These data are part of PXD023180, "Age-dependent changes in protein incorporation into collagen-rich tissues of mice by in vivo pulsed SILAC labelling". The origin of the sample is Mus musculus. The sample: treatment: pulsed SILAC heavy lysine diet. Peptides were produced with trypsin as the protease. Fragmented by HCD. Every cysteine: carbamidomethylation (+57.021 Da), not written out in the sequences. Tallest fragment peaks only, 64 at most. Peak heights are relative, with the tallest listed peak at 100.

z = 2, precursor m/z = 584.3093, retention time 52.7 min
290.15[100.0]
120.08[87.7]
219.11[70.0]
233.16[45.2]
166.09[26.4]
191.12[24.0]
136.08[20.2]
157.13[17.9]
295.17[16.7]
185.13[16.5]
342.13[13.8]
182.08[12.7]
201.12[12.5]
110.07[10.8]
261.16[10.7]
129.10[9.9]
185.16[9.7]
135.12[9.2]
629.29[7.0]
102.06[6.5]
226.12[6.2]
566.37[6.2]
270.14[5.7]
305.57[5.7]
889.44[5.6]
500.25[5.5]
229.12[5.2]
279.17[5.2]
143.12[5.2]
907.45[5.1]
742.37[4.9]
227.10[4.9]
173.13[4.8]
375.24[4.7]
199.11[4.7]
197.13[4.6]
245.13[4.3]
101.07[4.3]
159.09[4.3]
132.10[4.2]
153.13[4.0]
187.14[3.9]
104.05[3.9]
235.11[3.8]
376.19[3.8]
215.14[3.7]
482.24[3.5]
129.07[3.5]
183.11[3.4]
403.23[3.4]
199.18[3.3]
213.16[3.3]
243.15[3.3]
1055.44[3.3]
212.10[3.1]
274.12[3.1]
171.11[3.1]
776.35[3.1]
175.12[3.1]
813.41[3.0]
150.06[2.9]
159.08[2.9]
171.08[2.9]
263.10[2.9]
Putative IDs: no peptide assigned